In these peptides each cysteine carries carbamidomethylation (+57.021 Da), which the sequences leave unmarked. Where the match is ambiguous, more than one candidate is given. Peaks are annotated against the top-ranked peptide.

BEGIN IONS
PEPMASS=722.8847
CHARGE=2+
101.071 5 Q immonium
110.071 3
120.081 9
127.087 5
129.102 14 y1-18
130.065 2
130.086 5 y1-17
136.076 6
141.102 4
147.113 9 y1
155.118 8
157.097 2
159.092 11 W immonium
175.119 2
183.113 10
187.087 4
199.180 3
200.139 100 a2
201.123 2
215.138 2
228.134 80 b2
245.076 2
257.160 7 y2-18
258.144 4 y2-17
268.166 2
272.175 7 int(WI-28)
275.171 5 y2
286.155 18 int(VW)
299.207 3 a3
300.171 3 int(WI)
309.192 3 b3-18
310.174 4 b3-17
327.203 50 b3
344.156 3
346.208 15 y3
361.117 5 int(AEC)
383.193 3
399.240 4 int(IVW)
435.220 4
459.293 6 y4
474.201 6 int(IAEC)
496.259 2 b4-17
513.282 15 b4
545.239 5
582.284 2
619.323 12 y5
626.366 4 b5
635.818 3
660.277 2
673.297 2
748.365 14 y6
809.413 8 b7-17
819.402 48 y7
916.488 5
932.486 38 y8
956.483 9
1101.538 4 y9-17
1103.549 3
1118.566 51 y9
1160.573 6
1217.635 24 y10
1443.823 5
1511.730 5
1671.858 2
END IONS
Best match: NIVWIAECIAQK (very strong)
Molecular formula: C65H105N17O18S | Calculated mass: 1443.7544 Da | Cleavages seen: 10 of 11 | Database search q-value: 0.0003 | Protein: V-type proton ATPase subunit (NEMVEDRAFT_v1g128006, A7SQT8) | Residues: 328-339 | Observed mass: 1443.755 Da | Order not shown by the fragments: N1-I2

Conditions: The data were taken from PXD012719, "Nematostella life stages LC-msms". Species: Nematostella vectensis. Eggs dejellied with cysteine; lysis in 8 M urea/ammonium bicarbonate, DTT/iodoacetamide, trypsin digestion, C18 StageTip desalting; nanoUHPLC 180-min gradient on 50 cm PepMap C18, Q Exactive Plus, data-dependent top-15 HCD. The digest was prepared with trypsin. Where isotope peaks gave a fragment's charge, it was converted to its singly charged m/z.